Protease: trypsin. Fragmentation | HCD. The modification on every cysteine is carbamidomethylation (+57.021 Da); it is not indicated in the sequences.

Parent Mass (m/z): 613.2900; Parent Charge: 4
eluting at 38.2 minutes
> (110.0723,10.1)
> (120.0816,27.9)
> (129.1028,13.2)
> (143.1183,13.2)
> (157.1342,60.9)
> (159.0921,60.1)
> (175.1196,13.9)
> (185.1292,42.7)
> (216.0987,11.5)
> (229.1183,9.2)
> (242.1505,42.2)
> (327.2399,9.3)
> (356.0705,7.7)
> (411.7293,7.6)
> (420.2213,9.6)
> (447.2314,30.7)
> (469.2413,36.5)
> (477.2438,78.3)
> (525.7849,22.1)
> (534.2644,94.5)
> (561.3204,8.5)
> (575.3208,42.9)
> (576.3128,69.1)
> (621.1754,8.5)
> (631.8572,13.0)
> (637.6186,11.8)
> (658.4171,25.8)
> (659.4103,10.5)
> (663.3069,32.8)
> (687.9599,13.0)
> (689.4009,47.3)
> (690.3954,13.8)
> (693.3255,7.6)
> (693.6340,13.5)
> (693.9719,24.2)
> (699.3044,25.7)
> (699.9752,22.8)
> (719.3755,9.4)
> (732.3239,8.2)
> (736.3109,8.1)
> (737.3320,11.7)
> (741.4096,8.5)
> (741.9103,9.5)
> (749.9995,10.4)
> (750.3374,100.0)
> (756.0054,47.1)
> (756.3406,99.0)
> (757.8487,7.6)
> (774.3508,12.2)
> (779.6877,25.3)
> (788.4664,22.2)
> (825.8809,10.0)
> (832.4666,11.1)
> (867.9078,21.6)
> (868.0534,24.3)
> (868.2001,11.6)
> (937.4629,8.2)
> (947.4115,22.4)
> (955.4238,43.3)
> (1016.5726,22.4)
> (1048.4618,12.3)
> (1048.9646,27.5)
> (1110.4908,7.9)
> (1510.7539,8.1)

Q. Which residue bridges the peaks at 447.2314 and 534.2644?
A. Peak-to-peak difference 87.0330; matches serine (S), residue mass 87.0320.

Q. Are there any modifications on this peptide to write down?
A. No, nothing to report.

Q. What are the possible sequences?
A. LAGLWGSDHFKEGSSQSESGSQR
Probability: 0.99
Not ruled out: -

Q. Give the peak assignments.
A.
mz,ion
110.0723,Imm-H
120.0816,Imm-F
157.1342,a2
159.0921,Imm-W
175.1196,y1
185.1292,b2
216.0987,internal SQ
242.1505,b3
447.2314,y4
534.2644,y5
663.3069,y6
699.3044,y19+++
732.3239,y7-H2O
750.3374,y7
756.0054,y21+++
756.3406,y21+++ 13C
779.6877,y22+++
825.8809,y15++
937.4629,b9
947.4115,y9-H2O
955.4238,y18++
1048.4618,y19++
1048.9646,y19++ 13C

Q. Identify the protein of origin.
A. Visual system homeobox 1 (VSX1, Q9NZR4), residues 288 to 310.